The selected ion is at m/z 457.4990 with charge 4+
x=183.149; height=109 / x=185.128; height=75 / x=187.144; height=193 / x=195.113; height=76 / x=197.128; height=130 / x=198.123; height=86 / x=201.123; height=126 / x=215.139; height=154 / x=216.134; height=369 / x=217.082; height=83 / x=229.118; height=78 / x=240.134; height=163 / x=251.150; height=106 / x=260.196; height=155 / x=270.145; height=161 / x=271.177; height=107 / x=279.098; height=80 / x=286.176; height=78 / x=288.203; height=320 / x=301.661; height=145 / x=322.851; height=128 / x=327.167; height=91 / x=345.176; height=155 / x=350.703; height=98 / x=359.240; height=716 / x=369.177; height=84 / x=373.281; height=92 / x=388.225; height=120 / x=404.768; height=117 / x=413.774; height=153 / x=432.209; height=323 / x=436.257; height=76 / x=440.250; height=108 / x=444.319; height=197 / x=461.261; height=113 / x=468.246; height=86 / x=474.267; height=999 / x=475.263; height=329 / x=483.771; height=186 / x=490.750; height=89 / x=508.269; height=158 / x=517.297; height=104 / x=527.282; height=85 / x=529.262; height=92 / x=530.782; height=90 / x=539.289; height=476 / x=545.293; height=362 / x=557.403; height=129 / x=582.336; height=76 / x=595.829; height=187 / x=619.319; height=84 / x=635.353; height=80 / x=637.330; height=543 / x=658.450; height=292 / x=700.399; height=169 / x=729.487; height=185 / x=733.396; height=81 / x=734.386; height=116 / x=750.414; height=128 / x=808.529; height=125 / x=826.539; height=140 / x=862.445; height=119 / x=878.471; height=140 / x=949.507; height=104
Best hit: SKEKEPLHQIYDALR
ID confidence: 0.99
Not ruled out: none
Molecular formula: C81H131N23O25; Theoretical neutral mass: 1825.9686 Da; Share of listed intensity explained: 49%; Protein match: Amidophosphoribosyltransferase (purF, Q8KFL3); Protein positions: 146-160; Protein's organism: Chlorobaculum tepidum; Neutral mass: 1825.967 Da
Annotation: 288.203 is y(2), 359.240 is y(3), 474.267 is y(4), 637.330 is y(5), 750.414 is y(6), 878.471 is y(7), 508.269 is y(8) 2+, 216.134 is b(2), 345.176 is b(3), 301.661 is b(5) 2+, 949.507 is b(8), 475.263 is b(8) 2+, 539.289 is b(9) 2+, 595.829 is b(10) 2+, 271.177 is y(2)-NH3, 619.319 is y(5)-H2O, 198.123 is b(2)-H2O, 327.167 is b(3)-H2O, 185.128 is AL internal, 251.150 is LH internal, 279.098 is YD internal
Probably co-isolated: SKTDIPATIALLK/3 at m/z 457.61, with 260.196 is y(2), 373.281 is y(3), 432.209 is b(4), 444.319 is y(4), 545.293 is b(5), 557.403 is y(5), 658.450 is y(6), 729.487 is y(7), 826.539 is y(8)

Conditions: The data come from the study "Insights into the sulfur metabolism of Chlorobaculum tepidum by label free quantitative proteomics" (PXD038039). The sample was obtained from Chlorobaculum tepidum TLS. The sample: material: whole cell lysate; time: 20 hours post incubation. The digesting enzyme was trypsin. Fragmentation mode: HCD.